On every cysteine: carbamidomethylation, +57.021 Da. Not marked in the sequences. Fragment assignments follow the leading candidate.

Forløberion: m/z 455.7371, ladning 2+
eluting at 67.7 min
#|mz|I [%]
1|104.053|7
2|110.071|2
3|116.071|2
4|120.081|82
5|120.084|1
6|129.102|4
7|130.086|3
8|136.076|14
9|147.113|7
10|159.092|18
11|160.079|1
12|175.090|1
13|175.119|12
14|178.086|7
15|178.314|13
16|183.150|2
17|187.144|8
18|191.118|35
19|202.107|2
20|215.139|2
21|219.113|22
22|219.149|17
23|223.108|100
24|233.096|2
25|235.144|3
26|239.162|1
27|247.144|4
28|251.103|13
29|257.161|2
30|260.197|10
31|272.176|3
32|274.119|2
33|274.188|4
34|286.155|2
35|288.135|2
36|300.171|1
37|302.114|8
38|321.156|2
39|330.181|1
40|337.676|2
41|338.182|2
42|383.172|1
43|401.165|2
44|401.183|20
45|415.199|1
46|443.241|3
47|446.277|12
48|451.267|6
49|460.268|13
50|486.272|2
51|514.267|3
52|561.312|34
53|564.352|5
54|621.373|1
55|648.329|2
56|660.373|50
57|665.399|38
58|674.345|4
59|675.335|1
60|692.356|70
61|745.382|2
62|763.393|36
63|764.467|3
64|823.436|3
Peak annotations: y_1 = 147.113; y_2 = 260.197; y_3 = 446.277; y_5 = 660.373; y_6 = 823.436; b_2 = 251.103; y_1-H2O = 129.102; y_1-NH3 = 130.086; b_2-H2O = 233.096; a_2 = 223.108; int(VDW) = 401.183; int(DWI) = 415.199; int(VDWI) = 514.267; immonium Y = 136.076; immonium W = 159.092
Sequence: SYVDWIK (firm)
Modifications: none
Monoisotopic mass: 909.4596 Da
Error: +0.0 ppm
Explained intensity: 35%
Backbone bonds with an ion: 5 of 6
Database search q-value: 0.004
From protein: Complement C1r subcomponent-like protein (C1RL, Q9NZP8)
Protein positions: 474-480
Measured neutral mass: 909.460 Da
Peptide ends: one end was not made by the enzyme

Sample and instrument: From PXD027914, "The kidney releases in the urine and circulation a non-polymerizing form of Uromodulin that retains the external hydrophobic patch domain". The sample is from Homo sapiens. Experimental condition: method: Orbitrap Fusion Lumos, trypsin digest, EThcD. Peptides were produced with trypsin as the protease. Fragmentation was done with HCD.